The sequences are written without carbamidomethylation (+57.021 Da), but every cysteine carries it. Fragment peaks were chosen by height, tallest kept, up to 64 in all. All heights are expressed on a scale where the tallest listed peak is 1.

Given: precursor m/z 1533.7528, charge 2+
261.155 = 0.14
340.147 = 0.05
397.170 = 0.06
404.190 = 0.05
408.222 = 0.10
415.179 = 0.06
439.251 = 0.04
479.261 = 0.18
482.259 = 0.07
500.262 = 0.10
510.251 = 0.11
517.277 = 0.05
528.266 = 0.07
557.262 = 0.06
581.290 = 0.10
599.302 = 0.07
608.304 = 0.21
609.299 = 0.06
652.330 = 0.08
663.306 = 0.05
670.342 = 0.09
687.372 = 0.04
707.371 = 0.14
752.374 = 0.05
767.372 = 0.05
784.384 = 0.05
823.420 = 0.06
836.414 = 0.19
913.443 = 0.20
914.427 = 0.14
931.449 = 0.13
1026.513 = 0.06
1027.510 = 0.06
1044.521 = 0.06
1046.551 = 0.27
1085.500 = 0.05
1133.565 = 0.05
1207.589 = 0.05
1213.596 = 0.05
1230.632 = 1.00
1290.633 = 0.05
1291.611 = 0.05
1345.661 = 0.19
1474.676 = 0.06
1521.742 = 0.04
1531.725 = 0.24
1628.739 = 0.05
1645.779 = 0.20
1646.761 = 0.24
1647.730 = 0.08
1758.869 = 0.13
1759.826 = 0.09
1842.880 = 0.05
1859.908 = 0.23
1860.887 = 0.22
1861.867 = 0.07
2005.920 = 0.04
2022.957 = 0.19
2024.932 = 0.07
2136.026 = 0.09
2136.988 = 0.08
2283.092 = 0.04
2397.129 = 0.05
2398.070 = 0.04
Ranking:
1. EDLGIAANFLYTLNGEDPSPIEVEAFNK 99%
Modified residues: none | Chemical formula: C138H208N32O47 | Calculated mass: 3065.4870 Da | Cleavages seen: 21 of 27 | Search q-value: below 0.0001 | Source protein: Citrate synthase (BATR1942_12355, A0ABM5LZZ4) | Location: 148-175 | Residues the ladder does not order: E1-G4, G15-E16, P20-I21, N27-K28
Peak labels:
1230.63  y11
1046.55  y9
1531.73  y14
1859.91  y17
608.30  y5
913.44  b9-H2O
1645.78  y15
1345.66  y12
836.41  y7
2022.96  y18
479.26  y4
707.37  y6
261.16  y2
914.43  b9-NH3
1758.87  y16
931.45  b9
510.25  b5-H2O
408.22  y3
581.29  b6-H2O
670.34  b7
2136.03  y19
652.33  b7-H2O
599.30  b6
528.27  b5
397.17  b4-H2O
1027.51  b10-NH3
1044.52  b10
415.18  b4
1026.51  b10-H2O
1628.74  y15-NH3
1290.63  b12-H2O
1133.57  y10
404.19  AANF internal
1291.61  b12-NH3
784.38  b8
1213.60  y11-NH3
340.15  b3-H2O
1842.88  y17-NH3
2397.13  y21
1207.59  b11
2005.92  y18-NH3
2283.09  y20
439.25  PIEV internal

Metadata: The sample was sourced from Bacillus atrophaeus ATCC 9372. Sample conditions: strain: ATCC 9372; material: spores; extract: SDS-PAGE single band, trypsin digest. Enzymatic digestion was performed using trypsin. Acquired on Q Exactive HF.